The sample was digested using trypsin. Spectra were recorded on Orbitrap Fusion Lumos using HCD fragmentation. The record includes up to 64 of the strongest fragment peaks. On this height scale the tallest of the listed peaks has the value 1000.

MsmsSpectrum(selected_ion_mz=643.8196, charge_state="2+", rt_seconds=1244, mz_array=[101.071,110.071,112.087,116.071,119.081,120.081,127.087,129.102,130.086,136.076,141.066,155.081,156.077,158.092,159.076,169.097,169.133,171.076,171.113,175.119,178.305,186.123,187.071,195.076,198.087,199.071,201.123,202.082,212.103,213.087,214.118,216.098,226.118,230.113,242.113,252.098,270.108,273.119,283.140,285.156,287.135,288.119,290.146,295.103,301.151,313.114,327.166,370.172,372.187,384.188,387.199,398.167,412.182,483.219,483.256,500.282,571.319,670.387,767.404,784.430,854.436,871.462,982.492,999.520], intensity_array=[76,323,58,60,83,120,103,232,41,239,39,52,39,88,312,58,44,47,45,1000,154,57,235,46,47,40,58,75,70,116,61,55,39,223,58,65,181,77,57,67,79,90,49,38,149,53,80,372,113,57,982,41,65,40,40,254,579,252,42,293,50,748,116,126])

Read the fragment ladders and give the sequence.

At charge 2+, a precursor m/z of 643.8196 gives a neutral mass of 1285.625 Da.

y ions, from the C-terminus, starting at water plus a proton (19.018):
y1 175.119: +156.101 = R
y2 290.146: +115.027 = D
y3 387.199: +97.053 = P
y4 500.282: +113.083 = L/I
y5 571.319: +71.037 = A
y6 670.387: +99.068 = V
y7 784.430: +114.043 = N
y8 871.462: +87.032 = S
y9 999.520: +128.058 = Q
Between the last y ion and the whole peptide (MH+): 287.11 = a gap, perhaps T + W

b-ion ladder, read starting at the N-terminus, from a single proton (1.007):
b ion 187.071: +186.064 = a gap, perhaps W, or A + D, or E + G
b ion 288.119: +101.048 = T

Putting the steps together: [186.064]TQSNVALPDR. This is not a full sequence. Each L may be isoleucine.

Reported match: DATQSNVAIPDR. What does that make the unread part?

Gap 186.064 -> DA (186.064)
The peptide's calculated mass is 1285.626 Da.

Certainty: confident, 99%
Fragment assignments:
Imm-Q 101.071
Imm-R-NH3 112.087
y(1)-NH3+ 158.092
a(2)+ 159.076
int(VA) 171.113
y(1)+ 175.119
int(NV-CO) 186.123
b(2)+ 187.071
int(QS-H2O) 198.087
int(SN) 202.082
int(TQ-H2O) 212.103
int(PD) 213.087
int(NV) 214.118
int(QS) 216.098
int(TQ) 230.113
b(3)-H2O+ 270.108
y(2)-NH3+ 273.119
int(ATQ-H2O) 283.140
int(NVA) 285.156
b(3)+ 288.119
y(2)+ 290.146
int(ATQ) 301.151
y(3)-NH3+ 370.172
int(SNVA) 372.187
y(3)+ 387.199
b(4)-H2O+ 398.167
y(4)-NH3+ 483.256
y(4)+ 500.282
y(5)+ 571.319
y(6)+ 670.387
y(7)-NH3+ 767.404
y(7)+ 784.430
y(8)-NH3+ 854.436
y(8)+ 871.462
y(9)-NH3+ 982.492
y(9)+ 999.520